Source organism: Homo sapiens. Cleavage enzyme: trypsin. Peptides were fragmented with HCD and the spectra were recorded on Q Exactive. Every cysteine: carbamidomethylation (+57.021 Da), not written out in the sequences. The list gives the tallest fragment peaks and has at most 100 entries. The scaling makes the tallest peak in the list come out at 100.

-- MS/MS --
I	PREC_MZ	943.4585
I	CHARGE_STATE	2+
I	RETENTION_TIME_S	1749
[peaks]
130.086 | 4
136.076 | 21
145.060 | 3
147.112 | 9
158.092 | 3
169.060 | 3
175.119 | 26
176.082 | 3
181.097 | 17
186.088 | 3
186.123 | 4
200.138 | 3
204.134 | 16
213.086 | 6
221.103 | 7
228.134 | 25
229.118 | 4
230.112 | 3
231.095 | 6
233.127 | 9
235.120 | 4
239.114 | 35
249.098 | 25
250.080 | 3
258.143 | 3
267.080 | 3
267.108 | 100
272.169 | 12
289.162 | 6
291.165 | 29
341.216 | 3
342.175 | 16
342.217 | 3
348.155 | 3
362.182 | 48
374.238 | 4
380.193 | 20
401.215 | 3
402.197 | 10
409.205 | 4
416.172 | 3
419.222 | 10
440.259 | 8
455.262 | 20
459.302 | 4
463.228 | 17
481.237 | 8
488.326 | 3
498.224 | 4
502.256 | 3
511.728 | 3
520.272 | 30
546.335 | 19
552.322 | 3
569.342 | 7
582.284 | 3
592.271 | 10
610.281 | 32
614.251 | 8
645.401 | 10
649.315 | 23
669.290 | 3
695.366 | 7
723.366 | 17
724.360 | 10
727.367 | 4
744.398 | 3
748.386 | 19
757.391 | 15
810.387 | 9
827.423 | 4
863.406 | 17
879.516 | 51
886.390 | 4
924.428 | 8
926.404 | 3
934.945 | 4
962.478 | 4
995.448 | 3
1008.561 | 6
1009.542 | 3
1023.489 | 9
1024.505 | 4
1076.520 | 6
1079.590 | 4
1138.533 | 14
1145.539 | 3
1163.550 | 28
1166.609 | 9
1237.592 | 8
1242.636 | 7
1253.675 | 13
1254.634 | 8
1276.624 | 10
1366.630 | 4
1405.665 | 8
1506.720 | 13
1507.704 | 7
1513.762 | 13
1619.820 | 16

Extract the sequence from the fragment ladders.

Precursor m/z 943.4585, charge 2+, neutral mass 1884.902 Da.

y ions read from the C-terminal end; the starting point is water plus a proton (19.018):
y1 147.112: +128.094 = K
y2 204.134: +57.022 = G
y3 291.165: +87.031 = S
y4 419.222: +128.057 = Q
y5 520.272: +101.050 = T
y6 649.315: +129.043 = E
y7 748.386: +99.071 = V
y8 863.406: +115.020 = D
y9 962.478: +99.072 = V
y10 1076.520: +114.042 = N
y11 1163.550: +87.030 = S
y12 1276.624: +113.074 = L/I
y13 1405.665: +129.041 = E
y14 1506.720: +101.055 = T
y15 1619.820: +113.100 = L/I
MH+ minus the last y ion: 266.09 = possibly E + H (order not shown)

Series: b; read from: N-terminus; start: a proton (1.007):
b2 267.108: +266.101 = possibly E + H (order not shown)
b3 380.193: +113.085 = L/I
b4 481.237: +101.044 = T
b5 610.281: +129.044 = E
b6 723.366: +113.085 = L/I
b7 810.387: +87.021 = S
b8 924.428: +114.041 = N
b10 1138.533: +214.105 = possibly D + V (order not shown)
b11 1237.592: +99.059 = V
b12 1366.630: +129.038 = E

Reading, N- to C-terminus: (266.101 Da)LTELSNVDVETQSGK (unresolved stretches are given as masses). Any L could be I.

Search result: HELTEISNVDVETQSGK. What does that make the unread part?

266.101 = HE (calculated 266.102)
Total: 1884.907 Da calculated, 1884.902 Da from the precursor.

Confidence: confident
Fragment ions:
mz,ion
130.09,y1-NH3
145.06,int. SG
147.11,y1
186.12,y2-H2O
204.13,y2
213.09,int. TE-H2O
229.12,int. VE
230.11,int. TQ
231.10,int. TE
239.11,a2
249.10,b2-H2O
267.11,b2
291.17,y3
362.18,b3-H2O
380.19,b3
401.22,y4-H2O
402.20,y4-NH3
419.22,y4
463.23,b4-H2O
481.24,b4
502.26,y5-H2O
520.27,y5
582.28,y11++
592.27,b5-H2O
610.28,b5
649.32,y6
695.37,a6
723.37,b6
748.39,y7
810.39,b7
863.41,y8
924.43,b8
934.95,precursor-NH3++
962.48,y9
1076.52,y10
1138.53,b10
1145.54,y11-H2O
1163.55,y11
1237.59,b11
1276.62,y12
1366.63,b12
1405.67,y13
1506.72,y14
1619.82,y15